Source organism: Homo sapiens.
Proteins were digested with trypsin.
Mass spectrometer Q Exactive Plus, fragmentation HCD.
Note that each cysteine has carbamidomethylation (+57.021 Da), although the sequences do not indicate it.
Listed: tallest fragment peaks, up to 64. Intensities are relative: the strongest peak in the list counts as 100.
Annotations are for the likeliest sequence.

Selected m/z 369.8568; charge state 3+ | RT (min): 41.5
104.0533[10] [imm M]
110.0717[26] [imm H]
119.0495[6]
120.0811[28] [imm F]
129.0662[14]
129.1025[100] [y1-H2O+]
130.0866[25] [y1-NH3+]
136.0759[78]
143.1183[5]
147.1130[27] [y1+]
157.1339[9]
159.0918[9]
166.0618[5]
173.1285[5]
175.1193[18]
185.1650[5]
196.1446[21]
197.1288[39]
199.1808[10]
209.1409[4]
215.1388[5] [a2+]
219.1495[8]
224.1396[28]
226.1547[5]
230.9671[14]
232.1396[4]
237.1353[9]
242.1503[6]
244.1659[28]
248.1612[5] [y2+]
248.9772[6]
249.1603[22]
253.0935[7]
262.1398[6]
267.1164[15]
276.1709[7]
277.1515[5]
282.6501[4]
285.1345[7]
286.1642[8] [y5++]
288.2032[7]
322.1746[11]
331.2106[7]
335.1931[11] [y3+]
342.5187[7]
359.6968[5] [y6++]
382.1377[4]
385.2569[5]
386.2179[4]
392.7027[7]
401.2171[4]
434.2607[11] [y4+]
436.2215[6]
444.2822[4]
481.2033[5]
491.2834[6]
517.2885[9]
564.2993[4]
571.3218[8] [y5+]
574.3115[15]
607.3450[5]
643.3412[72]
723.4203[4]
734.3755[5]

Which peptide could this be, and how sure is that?
EIM[+15.9949]FHVSTK
Certainty: firm, 99%

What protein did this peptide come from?
Rap1 GTPase-activating protein 1 (RAP1GAP, P47736), residues 263 to 271 (other genes whose proteins hold it: 1).

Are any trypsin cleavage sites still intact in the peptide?
No, none.